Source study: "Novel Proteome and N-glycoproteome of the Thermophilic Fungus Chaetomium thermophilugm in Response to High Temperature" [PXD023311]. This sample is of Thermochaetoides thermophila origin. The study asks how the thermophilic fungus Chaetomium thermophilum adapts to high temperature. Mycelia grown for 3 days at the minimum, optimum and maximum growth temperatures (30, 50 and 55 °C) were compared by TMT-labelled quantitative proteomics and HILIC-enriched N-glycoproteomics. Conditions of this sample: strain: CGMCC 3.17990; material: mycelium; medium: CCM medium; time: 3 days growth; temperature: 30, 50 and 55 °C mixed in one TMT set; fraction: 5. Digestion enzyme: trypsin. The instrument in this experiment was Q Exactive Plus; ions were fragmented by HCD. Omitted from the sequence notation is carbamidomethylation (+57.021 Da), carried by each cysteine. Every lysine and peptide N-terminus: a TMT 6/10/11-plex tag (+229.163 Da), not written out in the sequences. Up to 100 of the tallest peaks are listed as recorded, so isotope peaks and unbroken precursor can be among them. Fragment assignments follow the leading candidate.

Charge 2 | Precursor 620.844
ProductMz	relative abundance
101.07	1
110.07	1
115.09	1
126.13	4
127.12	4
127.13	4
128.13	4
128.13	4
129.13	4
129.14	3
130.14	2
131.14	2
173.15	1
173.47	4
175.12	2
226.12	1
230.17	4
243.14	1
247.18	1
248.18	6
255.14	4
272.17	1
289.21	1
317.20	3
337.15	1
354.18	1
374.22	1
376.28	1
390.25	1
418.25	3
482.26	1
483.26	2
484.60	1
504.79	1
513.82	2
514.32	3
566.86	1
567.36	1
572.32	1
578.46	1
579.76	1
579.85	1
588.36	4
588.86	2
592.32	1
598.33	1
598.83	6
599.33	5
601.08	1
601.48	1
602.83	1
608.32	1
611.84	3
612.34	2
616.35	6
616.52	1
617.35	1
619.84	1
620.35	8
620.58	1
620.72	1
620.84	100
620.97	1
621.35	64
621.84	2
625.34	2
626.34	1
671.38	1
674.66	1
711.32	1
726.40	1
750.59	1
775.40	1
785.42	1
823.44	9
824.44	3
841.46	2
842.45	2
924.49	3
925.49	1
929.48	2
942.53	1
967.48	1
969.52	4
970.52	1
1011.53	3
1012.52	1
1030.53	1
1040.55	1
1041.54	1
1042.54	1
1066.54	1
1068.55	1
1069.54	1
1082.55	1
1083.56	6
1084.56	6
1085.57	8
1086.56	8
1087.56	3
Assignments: 175.12: y(1) +R, 272.17: y(2) +P, 625.34: y(5) +PQQ, 823.44: y(7) +PT, 924.49: y(8) +T, 317.20: b(1) +S, 418.25: b(2) +T, 616.35: b(4) +PT, 841.46: b(6) +PQ, 969.52: b(7) +Q, 255.14: y(2)-17, 608.32: y(5)-17, 598.33: b(4)-18, 289.21: a(1), 390.25: a(2), 611.84: precursor-18(2+), 620.84: precursor(2+), 354.18: int(PQQ), 101.07: immonium Q, 230.17: intact tag, 126.13: reporter, 127.12: reporter, 127.13: reporter, 128.13: reporter, 128.13: reporter, 129.13: reporter, 129.14: reporter, 130.14: reporter, 131.14: reporter, 612.34: precursor-18(2+) 13C, 617.35: b(4) 13C, 621.35: precursor(2+) 13C, 621.84: precursor(2+) 13C2, 626.34: y(5) 13C, 824.44: y(7) 13C, 925.49: y(8) 13C, 970.52: b(7) 13C
Likeliest peptide: STPTPQQPR
How sure: very high, 99%
Calculated mass: 1239.6774 Da
Matched intensity: 69%
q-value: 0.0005
Observed mass: 1239.673 Da
Residues whose order the peaks leave open: P3-T4, P5-Q6